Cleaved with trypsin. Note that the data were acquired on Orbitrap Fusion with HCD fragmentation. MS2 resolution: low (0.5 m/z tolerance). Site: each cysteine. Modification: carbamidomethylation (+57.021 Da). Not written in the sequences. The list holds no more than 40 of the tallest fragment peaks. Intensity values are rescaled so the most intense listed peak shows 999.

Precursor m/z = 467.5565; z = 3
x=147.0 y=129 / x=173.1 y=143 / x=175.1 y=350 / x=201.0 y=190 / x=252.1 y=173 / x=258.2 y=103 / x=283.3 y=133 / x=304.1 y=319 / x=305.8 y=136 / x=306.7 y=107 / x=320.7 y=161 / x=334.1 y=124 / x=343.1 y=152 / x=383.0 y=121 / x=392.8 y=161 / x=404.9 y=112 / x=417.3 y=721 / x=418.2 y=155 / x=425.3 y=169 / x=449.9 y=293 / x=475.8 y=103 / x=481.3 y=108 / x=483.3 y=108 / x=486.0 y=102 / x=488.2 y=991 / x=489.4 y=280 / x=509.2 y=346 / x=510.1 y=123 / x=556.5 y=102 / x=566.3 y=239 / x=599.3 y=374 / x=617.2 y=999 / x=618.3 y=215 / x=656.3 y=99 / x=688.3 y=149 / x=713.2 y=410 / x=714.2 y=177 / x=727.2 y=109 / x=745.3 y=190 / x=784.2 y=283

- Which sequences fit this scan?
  {"GGHAGEFGAEALER": "very high, 99%"}

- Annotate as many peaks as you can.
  {"617.2": "y5", "488.2": "y4", "417.3": "y3", "713.2": "b8", "599.3": "y5-H2O", "175.1": "y1", "509.2": "b6", "304.1": "y2", "489.4": "y4+i", "618.3": "y5+i", "745.3": "y7", "714.2": "b8+i", "252.1": "b3", "392.8": "b9^2", "418.2": "y3+i", "688.3": "y6", "510.1": "b6+i", "656.3": "b7"}

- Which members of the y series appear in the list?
  y1, y2, y3, y4, y5, y6 and y7.

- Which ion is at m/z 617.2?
  Ion y5 is the peak at m/z 617.2: the last 5 residues (EALER), charge 1+.

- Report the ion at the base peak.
  m/z 617.2 is assigned as y5, that is, the last 5 residues (EALER), charge 1+.